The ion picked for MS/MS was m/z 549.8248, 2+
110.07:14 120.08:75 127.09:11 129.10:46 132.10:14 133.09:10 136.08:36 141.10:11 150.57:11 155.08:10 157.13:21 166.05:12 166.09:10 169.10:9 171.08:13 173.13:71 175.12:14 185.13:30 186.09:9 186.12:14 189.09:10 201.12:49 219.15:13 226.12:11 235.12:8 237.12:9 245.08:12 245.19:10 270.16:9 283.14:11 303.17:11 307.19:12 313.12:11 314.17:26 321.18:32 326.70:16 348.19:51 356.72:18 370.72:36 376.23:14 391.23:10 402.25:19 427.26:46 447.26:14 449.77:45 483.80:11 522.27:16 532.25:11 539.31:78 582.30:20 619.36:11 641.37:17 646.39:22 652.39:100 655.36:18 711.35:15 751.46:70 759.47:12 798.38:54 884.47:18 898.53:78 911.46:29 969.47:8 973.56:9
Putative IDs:
  SLFVLHVQR (99%)
Modified residues: none | Elemental formula: C51H83N15O12 | Theoretical neutral mass: 1097.6346 Da | Precursor error: +0.4 ppm | Intensity explained: 47% | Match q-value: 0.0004 | Protein: Unconventional myosin-Ic (MYO1C, O00159) | Residues: 975-983 | Taxon: Homo sapiens | Neutral mass: 1097.635 Da | Order not fixed by the main ion series: S1-L2
Explained peaks:
110.07 14 imm. H
120.08 75 imm. F
127.09 11 unassigned
129.10 46 unassigned
132.10 14 unassigned
133.09 10 unassigned
136.08 36 unassigned
141.10 11 unassigned
150.57 11 unassigned
155.08 10 unassigned
157.13 21 unassigned
166.05 12 unassigned
166.09 10 unassigned
169.10 9 unassigned
171.08 13 unassigned
173.13 71 a2+
175.12 14 y1+
185.13 30 unassigned
186.09 9 unassigned
186.12 14 unassigned
189.09 10 unassigned
201.12 49 b2+
219.15 13 unassigned
226.12 11 unassigned
235.12 8 unassigned
237.12 9 unassigned
245.08 12 unassigned
245.19 10 unassigned
270.16 9 y4++
283.14 11 unassigned
303.17 11 y2+
307.19 12 unassigned
313.12 11 unassigned
314.17 26 unassigned
321.18 32 unassigned
326.70 16 y5++
348.19 51 b3+
356.72 18 unassigned
370.72 36 unassigned
376.23 14 y6++
391.23 10 unassigned
402.25 19 y3+
427.26 46 unassigned
447.26 14 b4+
449.77 45 y7++
483.80 11 unassigned
522.27 16 unassigned
532.25 11 unassigned
539.31 78 y4+
582.30 20 unassigned
619.36 11 unassigned
641.37 17 unassigned
646.39 22 unassigned
652.39 100 y5+
655.36 18 unassigned
711.35 15 unassigned
751.46 70 y6+
759.47 12 unassigned
798.38 54 unassigned
884.47 18 unassigned
898.53 78 y7+
911.46 29 unassigned
969.47 8 unassigned
973.56 9 unassigned

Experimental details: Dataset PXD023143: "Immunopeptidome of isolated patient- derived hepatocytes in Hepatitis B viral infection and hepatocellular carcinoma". Species: Homo sapiens. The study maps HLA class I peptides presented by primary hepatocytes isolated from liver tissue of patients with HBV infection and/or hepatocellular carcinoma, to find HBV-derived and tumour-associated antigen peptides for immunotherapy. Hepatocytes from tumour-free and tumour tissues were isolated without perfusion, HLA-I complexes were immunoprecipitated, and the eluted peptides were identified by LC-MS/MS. Sample details: extract: HLA-I bound peptides (immunoprecipitation). These are peptides measured without any protease digest. Instrument used: Orbitrap Fusion Lumos. Fragmentation used: HCD.